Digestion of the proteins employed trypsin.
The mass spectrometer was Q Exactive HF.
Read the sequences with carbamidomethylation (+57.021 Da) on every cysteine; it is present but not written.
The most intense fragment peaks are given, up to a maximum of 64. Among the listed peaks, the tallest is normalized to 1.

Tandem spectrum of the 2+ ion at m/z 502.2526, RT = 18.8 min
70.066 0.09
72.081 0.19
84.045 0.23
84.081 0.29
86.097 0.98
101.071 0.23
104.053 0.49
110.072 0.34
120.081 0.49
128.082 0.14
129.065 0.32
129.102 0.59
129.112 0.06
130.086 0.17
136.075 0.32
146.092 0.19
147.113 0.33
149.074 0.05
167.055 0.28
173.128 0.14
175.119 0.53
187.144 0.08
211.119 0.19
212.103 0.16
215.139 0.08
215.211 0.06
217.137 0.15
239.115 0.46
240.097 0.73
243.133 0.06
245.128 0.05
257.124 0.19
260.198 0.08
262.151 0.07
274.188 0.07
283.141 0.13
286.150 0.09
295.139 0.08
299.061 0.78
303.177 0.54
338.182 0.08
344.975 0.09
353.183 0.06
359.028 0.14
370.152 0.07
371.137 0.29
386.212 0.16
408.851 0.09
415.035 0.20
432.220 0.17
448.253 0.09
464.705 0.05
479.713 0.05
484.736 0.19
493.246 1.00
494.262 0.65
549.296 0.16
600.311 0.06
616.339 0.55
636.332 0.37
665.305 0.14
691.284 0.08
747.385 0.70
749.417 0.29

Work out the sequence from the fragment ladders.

Charge 2+ and m/z 502.2526 put the neutral mass of the precursor at 1002.491 Da.

y series, reading in from the C-terminus, initial value water plus a proton (19.018):
y1 175.119: +156.101 = R
y2 303.177: +128.058 = Q
y3 432.220: +129.043 = E
y5 616.339: +184.119 = maybe A + L/I; order not shown
y6 747.385: +131.046 = M
MH+ exceeds the last y ion by 256.11, corresponding to maybe Q + Q

Putting the steps together: <gap 256.11>M<gap 184.119>EQR. This is not a full sequence.

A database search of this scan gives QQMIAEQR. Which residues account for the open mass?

The gap of 256.11 is QQ, calculated 256.117.
The gap of 184.119 is IA, calculated 184.121.
Calculated mass 1002.492 Da; observed 1002.491 Da.

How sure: 99%
Fragment matches: 84.045 -> imm. E-H2O, 86.097 -> imm. L/I, 101.071 -> a1, 104.053 -> imm. M, 129.112 -> imm. R, 175.119 -> y1, 239.115 -> b2-H2O, 240.097 -> b2-NH3, 257.124 -> b2, 286.150 -> y2-NH3, 303.177 -> y2, 370.152 -> b3-H2O, 371.137 -> b3-NH3, 432.220 -> y3, 493.246 -> parent-H2O++, 616.339 -> y5, 747.385 -> y6